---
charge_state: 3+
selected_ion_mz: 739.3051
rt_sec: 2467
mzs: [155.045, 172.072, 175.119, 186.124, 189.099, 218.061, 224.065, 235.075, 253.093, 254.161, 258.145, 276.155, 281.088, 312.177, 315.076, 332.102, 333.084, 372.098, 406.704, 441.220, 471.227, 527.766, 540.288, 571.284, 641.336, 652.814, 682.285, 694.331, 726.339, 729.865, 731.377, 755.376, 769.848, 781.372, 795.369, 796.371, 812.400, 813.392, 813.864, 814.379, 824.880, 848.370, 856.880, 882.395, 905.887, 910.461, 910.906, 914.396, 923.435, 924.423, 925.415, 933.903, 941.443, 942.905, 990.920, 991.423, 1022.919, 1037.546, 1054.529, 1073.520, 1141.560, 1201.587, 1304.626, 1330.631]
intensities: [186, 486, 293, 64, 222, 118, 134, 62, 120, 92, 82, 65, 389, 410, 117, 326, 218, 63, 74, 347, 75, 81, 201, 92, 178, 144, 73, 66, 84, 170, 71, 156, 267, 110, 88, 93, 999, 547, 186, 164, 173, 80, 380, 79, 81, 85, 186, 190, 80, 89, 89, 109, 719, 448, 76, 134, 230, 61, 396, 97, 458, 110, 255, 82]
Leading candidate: GNC[Carbamidomethyl]GDSSSM[Oxidation]YSLEGNTVEHR, very strong
Modified residues: carbamidomethylation on C3 and oxidation on M9; Monoisotopic mass: 2214.8906 Da; Mass error: +1.3 ppm; Matched intensity: 76%; Cleavages seen: 17 of 19; From protein: Mucin-5AC (MUC5AC, P98088); Position in protein: 5559-5578; Neutral mass: 2214.893 Da; Residues the ladder does not order: G1-N2
Interpreted peaks: 155.045 b2-NH3+; 172.072 b2+; 175.119 y1+; 218.061 int(C[Carbamidomethyl]G); 235.075 int(SM[Oxidation]); 312.177 y2+; 315.076 b3-NH3+; 332.102 b3+; 333.084 int(C[Carbamidomethyl]GD); 372.098 b4-NH3+; 406.704 y7++; 441.220 y3+; 471.227 y8++; 527.766 y9++; 540.288 y4+; 571.284 y10++; 641.336 y5+; 652.814 y11++; 682.285 y18+++; 694.331 y12-CH4SO++; 726.339 y12++; 755.376 y6+; 769.848 y13++; 795.369 y7-NH3+; 812.400 y7+; 824.880 y15-CH4SO++; 848.370 y15-NH3++; 856.880 y15++; 882.395 y16-CH4SO++; 905.887 y16-NH3++; 910.906 y17-CH4SO++; 914.396 y16++; 923.435 y8-H2O+; 924.423 y8-NH3+; 933.903 y17-H2O++; 941.443 y8+; 942.905 y17++; 990.920 y18-CH4SO++; 991.423 y18-CH4SO++ M+1; 1022.919 y18++; 1054.529 y9+; 1141.560 y10+; 1304.626 y11+

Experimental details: Digested with trypsin.